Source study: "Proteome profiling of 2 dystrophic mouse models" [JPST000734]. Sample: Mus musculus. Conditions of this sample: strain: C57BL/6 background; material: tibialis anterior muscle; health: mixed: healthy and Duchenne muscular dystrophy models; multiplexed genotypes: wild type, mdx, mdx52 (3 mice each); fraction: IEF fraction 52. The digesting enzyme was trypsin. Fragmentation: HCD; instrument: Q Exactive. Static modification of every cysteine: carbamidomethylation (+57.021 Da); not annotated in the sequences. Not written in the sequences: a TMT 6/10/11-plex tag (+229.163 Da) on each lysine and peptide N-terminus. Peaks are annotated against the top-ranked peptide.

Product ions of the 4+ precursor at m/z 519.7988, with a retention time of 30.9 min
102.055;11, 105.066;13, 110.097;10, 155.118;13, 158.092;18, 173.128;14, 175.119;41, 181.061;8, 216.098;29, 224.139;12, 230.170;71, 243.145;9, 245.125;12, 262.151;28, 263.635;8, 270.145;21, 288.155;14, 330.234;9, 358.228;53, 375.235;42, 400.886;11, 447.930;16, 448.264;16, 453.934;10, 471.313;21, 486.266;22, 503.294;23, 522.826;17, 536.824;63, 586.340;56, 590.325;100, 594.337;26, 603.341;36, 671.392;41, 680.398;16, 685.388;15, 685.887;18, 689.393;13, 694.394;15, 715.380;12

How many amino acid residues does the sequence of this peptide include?
Its length is 14 residues.

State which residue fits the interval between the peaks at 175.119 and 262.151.
Here the gap is 87.032, a match for serine (S) with its residue mass of 87.032.

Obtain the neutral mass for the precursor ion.
2075.166 Da; that is (m/z − 1.00728) times 4.

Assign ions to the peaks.
- 175.119: y1
- 262.151: y2
- 375.235: y3
- 503.294: y4
- 590.325: y5
- 689.393: y6
- 358.228: b1
- 471.313: b2
- 586.340: b3
- 715.380: b4
- 536.824: b5++
- 594.337: b6++
- 694.394: b8++
- 158.092: y1-NH3
- 245.125: y2-NH3
- 486.266: y4-NH3
- 243.145: y4-H2O++
- 685.388: b8-H2O++
- 685.887: b8-NH3++
- 330.234: a1
- 216.098: internal-SQ
- 102.055: imm E
- 230.170: cleaved tag

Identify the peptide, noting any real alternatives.
QLDEKDSLVSQLSR
How sure: secure, 99%